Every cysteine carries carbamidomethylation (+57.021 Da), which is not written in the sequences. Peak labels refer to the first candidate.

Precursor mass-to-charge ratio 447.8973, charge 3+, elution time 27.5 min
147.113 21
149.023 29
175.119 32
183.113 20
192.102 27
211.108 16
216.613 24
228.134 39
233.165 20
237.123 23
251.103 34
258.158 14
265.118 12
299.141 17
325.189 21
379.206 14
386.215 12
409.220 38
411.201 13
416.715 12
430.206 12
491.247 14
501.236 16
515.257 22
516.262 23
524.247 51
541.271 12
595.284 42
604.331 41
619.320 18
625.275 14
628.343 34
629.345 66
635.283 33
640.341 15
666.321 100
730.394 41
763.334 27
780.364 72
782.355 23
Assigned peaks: 147.113 [y1], 237.123 [y4-H2O(2+)], 491.247 [y4], 604.331 [y5], 619.320 [y11-NH3(2+)], 625.275 [b6]
Candidate sequences:
- SPGHM(+15.99)VILDQTK, probability 90%
Molecular formula: C57H96N16O19S
Precursor mass error: -4.3 ppm
Explained intensity: 12%
Cleavages seen: 4 of 11
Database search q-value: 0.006
Organism: Bos taurus
Measured neutral mass: 1340.670 Da
Stretches of unproven order: S1-V6, D9-T11

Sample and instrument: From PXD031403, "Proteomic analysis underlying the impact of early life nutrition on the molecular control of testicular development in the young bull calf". Origin (species): Bos taurus. Experimental condition: material: testes parenchyma. Proteins were subjected to digestion with trypsin. Mass spectrometer Q Exactive, fragmentation HCD.